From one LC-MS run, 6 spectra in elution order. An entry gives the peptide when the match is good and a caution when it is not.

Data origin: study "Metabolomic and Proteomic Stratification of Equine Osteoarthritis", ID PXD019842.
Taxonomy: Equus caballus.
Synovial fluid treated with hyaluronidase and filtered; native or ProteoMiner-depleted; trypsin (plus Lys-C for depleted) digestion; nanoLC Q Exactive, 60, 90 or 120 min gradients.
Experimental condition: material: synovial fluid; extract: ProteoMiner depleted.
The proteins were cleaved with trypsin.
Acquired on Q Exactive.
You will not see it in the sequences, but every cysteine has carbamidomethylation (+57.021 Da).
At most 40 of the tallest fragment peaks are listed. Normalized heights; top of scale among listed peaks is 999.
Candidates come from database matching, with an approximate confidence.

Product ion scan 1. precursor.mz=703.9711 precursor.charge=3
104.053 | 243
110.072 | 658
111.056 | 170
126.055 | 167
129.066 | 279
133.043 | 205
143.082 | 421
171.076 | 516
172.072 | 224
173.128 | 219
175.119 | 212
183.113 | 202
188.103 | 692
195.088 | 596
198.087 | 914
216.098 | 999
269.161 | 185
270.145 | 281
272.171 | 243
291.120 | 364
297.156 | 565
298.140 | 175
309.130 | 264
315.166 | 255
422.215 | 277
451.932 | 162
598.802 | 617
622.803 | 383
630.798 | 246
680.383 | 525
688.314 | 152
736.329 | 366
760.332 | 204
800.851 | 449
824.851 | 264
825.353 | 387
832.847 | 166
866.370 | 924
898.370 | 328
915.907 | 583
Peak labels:
- Imm-M, 104.053
- Imm-C(cam), 133.043
- y1, 175.119
- a2, 188.103
- b2-H2O, 198.087
- b2, 216.098
- y2, 272.171
- b3-H2O, 297.156
- b3-NH3, 298.140
- b3, 315.166
- y11^2, 622.803
- y6-NH3, 680.383
- y13^2, 760.332
- y14^2, 824.851
- y14^2 M+1, 825.353
- y15-CH4SO^2, 866.370
- y15^2, 898.370
Candidates:
- NTVM(ox)ECDACGMQPARTPR (fair, 70%)
- NTVMECDACGM(ox)QPARTPR (speculative, 20%)
The peaks do not settle the modification site.
Organism: Equus caballus

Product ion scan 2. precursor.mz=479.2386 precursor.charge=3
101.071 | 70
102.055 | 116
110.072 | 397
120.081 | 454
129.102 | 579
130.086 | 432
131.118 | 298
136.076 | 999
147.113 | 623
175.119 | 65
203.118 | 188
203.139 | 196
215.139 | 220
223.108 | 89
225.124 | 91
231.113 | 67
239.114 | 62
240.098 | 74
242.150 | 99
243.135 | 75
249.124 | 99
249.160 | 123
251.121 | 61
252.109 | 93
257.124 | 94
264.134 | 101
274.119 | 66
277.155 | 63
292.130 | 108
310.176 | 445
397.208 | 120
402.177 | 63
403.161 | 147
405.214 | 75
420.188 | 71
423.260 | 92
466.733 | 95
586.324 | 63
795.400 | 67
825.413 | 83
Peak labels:
- Imm-E, 102.055
- Imm-H, 110.072
- Imm-F, 120.081
- y1-H2O, 129.102
- y1-NH3, 130.086
- Imm-Y, 136.076
- y1, 147.113
- a2, 215.139
- b2-H2O, 225.124
- b2, 243.135
- int NH, 252.109
- y2, 310.176
- y3, 397.208
- y8^2, 466.733
- y7, 795.400
Candidates:
- IEFNHNANVSYK (firm, 99%)
Modified residues: none
Calculated mass: 1434.6892 Da
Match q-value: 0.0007
Organism: Equus caballus

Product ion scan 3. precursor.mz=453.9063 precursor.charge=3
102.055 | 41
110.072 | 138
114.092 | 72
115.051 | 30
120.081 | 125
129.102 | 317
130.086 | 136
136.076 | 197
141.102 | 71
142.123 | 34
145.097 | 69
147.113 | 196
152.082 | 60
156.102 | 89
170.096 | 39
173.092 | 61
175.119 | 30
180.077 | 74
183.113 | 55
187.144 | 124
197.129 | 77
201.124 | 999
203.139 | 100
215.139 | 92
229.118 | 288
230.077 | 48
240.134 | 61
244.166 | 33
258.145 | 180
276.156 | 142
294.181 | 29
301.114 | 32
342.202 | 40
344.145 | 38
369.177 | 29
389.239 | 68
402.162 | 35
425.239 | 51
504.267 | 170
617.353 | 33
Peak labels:
- Imm-E, 102.055
- y1-H2O, 129.102
- y1-NH3, 130.086
- int TA-CO, 145.097
- y1, 147.113
- int TA, 173.092
- int LT-CO, 187.144
- int LT-H2O, 197.129
- a2, 201.124
- int LT, 215.139
- b2, 229.118
- int ND, 230.077
- y2-H2O, 258.145
- y2, 276.156
- int AND, 301.114
- b3, 342.202
- int DID, 344.145
- y3, 389.239
- int TAND, 402.162
- b4-H2O, 425.239
- y4, 504.267
- y5, 617.353
Candidates:
- DILTANDIDIEK (firm, 99%)
Modified residues: none
Calculated mass: 1358.6929 Da
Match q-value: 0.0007
Organism: Equus caballus

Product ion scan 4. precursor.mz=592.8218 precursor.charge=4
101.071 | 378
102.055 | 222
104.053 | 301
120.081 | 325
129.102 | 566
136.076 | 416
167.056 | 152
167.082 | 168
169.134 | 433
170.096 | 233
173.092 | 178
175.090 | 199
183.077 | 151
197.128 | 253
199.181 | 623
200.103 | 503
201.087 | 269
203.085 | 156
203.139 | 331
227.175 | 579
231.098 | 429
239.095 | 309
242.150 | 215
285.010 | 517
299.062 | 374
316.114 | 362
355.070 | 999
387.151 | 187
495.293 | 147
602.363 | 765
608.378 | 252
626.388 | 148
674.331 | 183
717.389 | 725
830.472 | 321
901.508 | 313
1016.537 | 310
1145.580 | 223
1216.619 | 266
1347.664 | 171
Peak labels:
- Imm-Q, 101.071
- Imm-E, 102.055
- Imm-M, 104.053
- y1-H2O, 129.102
- a2, 199.181
- b2, 227.175
- int AED, 316.114
- int AEDA, 387.151
- y5, 602.363
- b6-H2O, 608.378
- b6, 626.388
- y12^2, 674.331
- y6, 717.389
- y7, 830.472
- y8, 901.508
- y9, 1016.537
- y10, 1145.580
- y11, 1216.619
- y12, 1347.664
Candidates:
- ILLQGTPVAQMAEDAIDGERLK (good, 90%)
Modified residues: none
Calculated mass: 2367.2468 Da
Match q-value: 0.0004
Organism: Equus caballus

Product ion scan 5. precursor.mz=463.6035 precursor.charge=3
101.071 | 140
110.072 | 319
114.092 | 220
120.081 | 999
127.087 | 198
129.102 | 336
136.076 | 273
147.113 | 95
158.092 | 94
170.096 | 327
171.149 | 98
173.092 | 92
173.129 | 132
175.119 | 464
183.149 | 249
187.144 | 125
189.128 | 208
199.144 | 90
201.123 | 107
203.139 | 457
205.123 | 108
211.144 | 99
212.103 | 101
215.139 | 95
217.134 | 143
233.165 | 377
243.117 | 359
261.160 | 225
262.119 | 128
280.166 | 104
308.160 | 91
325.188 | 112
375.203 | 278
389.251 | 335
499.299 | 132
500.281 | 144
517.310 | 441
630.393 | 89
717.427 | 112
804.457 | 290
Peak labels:
- Imm-Q, 101.071
- Imm-F, 120.081
- y1-NH3, 158.092
- int LS-CO, 173.129
- y1, 175.119
- int PL-CO, 183.149
- int TL-CO, 187.144
- int LS, 201.123
- int PL, 211.144
- int NP, 212.103
- int TL, 215.139
- a2, 233.165
- b2, 261.160
- int FN, 262.119
- int NPL, 325.188
- b3, 375.203
- y3, 389.251
- y4-H2O, 499.299
- y4-NH3, 500.281
- y4, 517.310
- y5, 630.393
- y6, 717.427
- y7, 804.457
Candidates:
- LFNPLSSLQTLR (firm, 99%)
Modified residues: none
Calculated mass: 1387.7823 Da
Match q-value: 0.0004
Organism: Equus caballus

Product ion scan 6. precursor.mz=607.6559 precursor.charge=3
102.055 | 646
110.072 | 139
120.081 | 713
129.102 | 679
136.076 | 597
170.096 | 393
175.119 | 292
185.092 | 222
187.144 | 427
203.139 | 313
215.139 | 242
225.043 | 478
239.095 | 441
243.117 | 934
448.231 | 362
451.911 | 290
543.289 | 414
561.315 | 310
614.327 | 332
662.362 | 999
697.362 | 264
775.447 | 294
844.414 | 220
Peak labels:
- Imm-E, 102.055
- y1, 175.119
- y3, 448.231
- b5, 543.289
- y4, 561.315
- b6, 614.327
- y5, 662.362
- y6, 775.447
- b8, 844.414
Candidates:
- ARVTDATETTITISWR (firm, 99%)
Modified residues: none
Calculated mass: 1819.9428 Da
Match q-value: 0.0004
Organism: Equus caballus